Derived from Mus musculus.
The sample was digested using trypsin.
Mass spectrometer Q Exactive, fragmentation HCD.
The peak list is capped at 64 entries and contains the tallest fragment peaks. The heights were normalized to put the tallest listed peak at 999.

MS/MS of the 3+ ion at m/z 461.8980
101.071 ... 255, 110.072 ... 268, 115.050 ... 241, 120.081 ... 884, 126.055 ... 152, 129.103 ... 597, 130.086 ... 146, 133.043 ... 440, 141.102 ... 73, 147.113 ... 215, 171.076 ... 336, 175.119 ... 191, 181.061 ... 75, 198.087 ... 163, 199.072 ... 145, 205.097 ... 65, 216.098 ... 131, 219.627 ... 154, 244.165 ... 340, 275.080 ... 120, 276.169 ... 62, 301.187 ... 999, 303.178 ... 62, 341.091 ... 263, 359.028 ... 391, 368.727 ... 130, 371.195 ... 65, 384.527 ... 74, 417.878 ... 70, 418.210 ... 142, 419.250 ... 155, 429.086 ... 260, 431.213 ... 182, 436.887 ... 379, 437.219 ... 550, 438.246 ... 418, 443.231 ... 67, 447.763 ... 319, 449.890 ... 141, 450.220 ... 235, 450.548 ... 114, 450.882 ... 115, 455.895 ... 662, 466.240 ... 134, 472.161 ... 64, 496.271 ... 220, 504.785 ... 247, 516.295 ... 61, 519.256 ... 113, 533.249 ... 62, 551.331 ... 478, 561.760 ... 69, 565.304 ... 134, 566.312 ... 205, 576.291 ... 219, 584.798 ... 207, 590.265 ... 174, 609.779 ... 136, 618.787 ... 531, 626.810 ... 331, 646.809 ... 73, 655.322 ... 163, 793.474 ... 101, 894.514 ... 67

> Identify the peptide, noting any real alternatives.
QSC[+57.0215]NTK[+114.0429]LHGPK, 0.99

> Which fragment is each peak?
y1 147.113, y2 244.165, y3 301.187, y4 438.246, y4^2 219.627, y5 551.331, y5^2 276.169, y6 793.474, y7 894.514, y7^2 447.763, y8^2 504.785, y9^2 584.798, b2 216.098, y1-18 129.103, y1-17 130.086, y8-17^2 496.271, y9-17^2 576.291, b2-18 198.087, b2-17 199.072, b4-18 472.161, b8-18^2 533.249, b9-18^2 561.760, a1 101.071, precursor-18^3 455.895, internal C[+57.0215]N 275.080, immonium H 110.072, immonium C(cam) 133.043

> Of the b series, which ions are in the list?
b2.